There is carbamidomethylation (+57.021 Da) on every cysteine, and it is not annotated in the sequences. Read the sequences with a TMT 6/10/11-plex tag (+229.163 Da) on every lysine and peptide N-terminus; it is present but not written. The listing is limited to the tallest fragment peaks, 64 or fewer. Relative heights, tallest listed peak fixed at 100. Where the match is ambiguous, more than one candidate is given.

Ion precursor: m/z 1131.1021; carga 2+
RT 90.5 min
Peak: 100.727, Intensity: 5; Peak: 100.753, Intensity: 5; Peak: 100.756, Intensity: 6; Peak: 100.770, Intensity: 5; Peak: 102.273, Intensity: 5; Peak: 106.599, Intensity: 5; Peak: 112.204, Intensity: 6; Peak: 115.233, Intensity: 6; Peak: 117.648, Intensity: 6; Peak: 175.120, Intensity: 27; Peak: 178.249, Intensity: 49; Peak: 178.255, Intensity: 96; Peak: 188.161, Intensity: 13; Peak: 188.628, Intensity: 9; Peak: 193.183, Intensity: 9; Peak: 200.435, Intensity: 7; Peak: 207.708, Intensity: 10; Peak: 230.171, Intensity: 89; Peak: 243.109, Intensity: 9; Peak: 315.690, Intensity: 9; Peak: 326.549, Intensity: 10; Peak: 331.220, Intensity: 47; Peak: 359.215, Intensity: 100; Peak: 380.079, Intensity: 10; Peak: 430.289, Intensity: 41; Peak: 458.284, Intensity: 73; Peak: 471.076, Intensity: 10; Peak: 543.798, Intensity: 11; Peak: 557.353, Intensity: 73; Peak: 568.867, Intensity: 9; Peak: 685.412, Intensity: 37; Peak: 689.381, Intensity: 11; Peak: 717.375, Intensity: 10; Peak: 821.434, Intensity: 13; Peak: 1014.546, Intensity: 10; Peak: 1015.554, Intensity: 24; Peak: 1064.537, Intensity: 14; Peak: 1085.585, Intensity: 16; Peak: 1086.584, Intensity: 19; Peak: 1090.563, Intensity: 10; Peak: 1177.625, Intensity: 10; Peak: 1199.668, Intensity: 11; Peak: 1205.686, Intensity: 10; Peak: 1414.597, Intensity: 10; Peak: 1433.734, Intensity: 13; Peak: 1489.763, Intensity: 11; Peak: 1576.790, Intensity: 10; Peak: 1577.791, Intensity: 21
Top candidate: EVVQSGANAIQNAQQAFTR (near certain)
PTMs: only the fixed ones | Mass error: +5.9 ppm | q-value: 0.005 | Protein's organism: Desulfitobacterium hafniense | Precursor neutral mass: 2260.190 Da
Matched peaks: y1 at 175.120 | whole tag at 230.171 | internal-QN at 243.109 | a1 at 331.220 | b1 at 359.215 | a2 at 430.289 | b2 at 458.284 | b3 at 557.353 | b4 at 685.412 | y7 at 821.434 | b8 at 1014.546 | b9 at 1085.585 | b9 isotope at 1086.584 | y14 at 1489.763 | y15 at 1576.790

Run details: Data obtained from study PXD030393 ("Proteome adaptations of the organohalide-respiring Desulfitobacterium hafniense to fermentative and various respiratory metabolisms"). The sample comes from Desulfitobacterium hafniense DCB-2. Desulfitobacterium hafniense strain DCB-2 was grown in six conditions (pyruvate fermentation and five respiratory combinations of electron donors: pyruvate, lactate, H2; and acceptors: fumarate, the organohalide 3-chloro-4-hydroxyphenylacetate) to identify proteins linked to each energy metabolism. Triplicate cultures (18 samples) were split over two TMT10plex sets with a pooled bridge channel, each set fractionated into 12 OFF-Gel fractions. Recorded for this sample: strain: DCB-2; material: cells; extract: OFF-Gel peptide fraction; fraction: 07. Peptides were produced with trypsin as the protease. Fragment spectra were generated by HCD and measured on Orbitrap Fusion Lumos.